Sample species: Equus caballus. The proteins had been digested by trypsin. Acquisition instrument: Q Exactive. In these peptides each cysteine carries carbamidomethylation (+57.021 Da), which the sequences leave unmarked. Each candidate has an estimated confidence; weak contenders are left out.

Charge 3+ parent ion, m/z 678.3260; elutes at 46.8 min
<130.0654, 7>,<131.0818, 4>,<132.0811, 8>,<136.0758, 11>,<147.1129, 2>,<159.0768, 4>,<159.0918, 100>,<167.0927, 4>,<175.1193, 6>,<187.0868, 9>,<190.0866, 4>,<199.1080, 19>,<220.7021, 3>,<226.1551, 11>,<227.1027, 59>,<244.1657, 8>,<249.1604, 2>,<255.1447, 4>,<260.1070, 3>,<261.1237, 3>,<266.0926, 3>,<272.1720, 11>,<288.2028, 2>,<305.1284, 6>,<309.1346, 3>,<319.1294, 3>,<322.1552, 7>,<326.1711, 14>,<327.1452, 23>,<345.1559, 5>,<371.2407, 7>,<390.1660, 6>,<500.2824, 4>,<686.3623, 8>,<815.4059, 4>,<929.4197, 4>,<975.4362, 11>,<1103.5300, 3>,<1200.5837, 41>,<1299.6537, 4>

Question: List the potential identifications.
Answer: GTWYPEVPKCEWEVPR
Probability: 0.99

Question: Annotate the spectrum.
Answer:
131.0818,a2
136.0758,immonium Y
159.0768,b2
159.0918,immonium W
175.1193,y1
199.1080,int. PE-28
226.1551,int. PK
227.1027,int. PE
255.1447,y2-17
261.1237,int. YP
272.1720,y2
326.1711,int. PEV
327.1452,b3-18
345.1559,b3
371.2407,y3
390.1660,int. YPE
500.2824,y4
686.3623,y5
815.4059,y6
975.4362,y7
1103.5300,y8
1200.5837,y9
1299.6537,y10

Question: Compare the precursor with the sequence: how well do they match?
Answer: Compared with the calculated m/z (678.3244), the error amounts to +2.4 ppm.

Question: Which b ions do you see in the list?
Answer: b2 and b3.

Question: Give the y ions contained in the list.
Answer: y1, y2, y3, y4, y5, y6, y7, y8, y9 and y10.